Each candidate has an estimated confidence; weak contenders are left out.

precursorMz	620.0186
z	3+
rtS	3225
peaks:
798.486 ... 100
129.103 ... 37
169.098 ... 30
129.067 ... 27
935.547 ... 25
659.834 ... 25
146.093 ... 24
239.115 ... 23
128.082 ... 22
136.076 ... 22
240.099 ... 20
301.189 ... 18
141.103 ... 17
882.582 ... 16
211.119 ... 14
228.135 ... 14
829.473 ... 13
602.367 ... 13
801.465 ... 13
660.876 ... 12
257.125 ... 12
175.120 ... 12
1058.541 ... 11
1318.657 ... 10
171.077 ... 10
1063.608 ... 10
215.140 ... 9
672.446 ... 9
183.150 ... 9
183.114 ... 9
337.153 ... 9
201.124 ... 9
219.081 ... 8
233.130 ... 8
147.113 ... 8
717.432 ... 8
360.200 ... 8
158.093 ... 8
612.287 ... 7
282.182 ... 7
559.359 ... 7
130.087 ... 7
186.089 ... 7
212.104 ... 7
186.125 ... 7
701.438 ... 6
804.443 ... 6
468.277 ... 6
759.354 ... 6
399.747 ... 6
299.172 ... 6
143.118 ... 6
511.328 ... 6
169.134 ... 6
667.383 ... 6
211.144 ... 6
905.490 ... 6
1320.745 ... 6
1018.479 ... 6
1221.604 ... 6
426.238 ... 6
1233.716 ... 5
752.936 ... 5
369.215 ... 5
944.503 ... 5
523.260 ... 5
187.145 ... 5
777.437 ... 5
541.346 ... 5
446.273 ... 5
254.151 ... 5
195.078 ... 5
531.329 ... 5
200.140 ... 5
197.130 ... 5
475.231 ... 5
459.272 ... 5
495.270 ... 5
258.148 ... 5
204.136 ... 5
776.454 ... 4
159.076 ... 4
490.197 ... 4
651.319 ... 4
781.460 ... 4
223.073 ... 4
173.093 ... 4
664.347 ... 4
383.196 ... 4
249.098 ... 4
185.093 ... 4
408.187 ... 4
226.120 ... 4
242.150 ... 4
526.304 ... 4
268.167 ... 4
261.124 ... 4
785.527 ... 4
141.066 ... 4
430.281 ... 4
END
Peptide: unidentified
Observed mass: 1857.034 Da

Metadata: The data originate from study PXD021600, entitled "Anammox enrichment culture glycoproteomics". The study's record names Candidatus Kuenenia stuttgartensis and Candidatus Brocadia sapporoensis. Sample details: material: enrichment culture biomass. Proteolysis: trypsin. Setup: Q Exactive, HCD.